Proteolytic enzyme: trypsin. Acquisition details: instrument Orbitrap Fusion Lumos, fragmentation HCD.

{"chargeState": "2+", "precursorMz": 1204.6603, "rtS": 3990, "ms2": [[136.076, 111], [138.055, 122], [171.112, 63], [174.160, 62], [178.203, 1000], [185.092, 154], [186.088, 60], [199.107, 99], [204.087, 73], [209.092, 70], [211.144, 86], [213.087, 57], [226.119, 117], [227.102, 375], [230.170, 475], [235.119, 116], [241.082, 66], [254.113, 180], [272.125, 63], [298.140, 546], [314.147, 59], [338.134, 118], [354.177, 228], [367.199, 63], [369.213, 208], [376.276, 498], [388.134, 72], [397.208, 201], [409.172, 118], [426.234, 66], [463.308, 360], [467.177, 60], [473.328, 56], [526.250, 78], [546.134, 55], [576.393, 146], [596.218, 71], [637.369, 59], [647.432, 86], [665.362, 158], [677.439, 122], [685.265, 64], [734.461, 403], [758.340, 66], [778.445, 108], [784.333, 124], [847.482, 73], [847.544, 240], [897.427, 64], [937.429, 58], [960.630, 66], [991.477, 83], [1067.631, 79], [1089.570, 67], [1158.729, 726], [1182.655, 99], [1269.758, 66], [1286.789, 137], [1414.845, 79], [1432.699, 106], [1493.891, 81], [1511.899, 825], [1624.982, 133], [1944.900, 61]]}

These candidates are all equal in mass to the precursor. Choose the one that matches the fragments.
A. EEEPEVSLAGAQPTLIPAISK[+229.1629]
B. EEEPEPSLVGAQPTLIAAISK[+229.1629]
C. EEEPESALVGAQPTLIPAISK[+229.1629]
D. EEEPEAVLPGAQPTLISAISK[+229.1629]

D, EEEPEAVLPGAQPTLISAISK[+229.1629].

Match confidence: high, 99%
Fragment matches:
y13 1511.899
y9 1158.729
internal-PEA 298.140
y1 376.276
cleaved tag 230.170
y5 734.461
internal-EP 227.102
y2 463.308
y6 847.544
internal-PGAQ 354.177
internal-PEAV 397.208
y3 576.393
y10 1286.789
y14 1624.982
b7 784.333
internal-QP 226.119
internal-PT 199.107
y4 647.432
internal-LP 211.144
y13-H2O 1493.891
y12 1414.845
b3 388.134
b5-H2O 596.218
internal-EP-H2O 209.092
y10-NH3 1269.758
y7 960.630
b2-H2O 241.082
b8 897.427
b6 685.265
internal-AV 171.112
b4-H2O 467.177